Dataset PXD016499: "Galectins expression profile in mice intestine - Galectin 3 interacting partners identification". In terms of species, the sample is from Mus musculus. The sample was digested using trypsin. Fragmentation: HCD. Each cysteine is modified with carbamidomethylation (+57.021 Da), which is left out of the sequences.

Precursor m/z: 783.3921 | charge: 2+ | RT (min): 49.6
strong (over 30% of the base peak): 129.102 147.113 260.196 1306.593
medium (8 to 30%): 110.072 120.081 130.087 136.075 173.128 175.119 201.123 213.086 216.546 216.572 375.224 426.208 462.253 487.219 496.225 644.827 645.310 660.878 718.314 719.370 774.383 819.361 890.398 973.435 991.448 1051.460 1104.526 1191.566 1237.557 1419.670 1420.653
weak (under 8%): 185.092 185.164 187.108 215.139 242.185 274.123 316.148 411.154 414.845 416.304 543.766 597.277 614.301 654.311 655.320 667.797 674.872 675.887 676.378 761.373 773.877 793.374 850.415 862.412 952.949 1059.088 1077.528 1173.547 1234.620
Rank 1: (+26.02)-QRDYETATLSDIK [80%]
Measured neutral mass: 1564.770 Da
Annotated peaks: y1-H2O at 129.102; y1-NH3 at 130.087; imm Y at 136.075; y1 at 147.113; internal-LS-CO at 173.128; internal-LS at 201.123; internal-TL at 215.139; y2-H2O at 242.185; y2 at 260.196; internal-LSD at 316.148; y3 at 375.224; b3 at 426.208; y4 at 462.253; b8-H2O++ at 487.219; b8++ at 496.225; b9-H2O++ at 543.766; y6 at 676.378; b5 at 718.314; parent-H2O++ at 774.383; b6 at 819.361; b7 at 890.398; b8-H2O at 973.435; b8 at 991.448; b9 at 1104.526; b10-H2O at 1173.547; b10 at 1191.566; b11 at 1306.593; b12 at 1419.670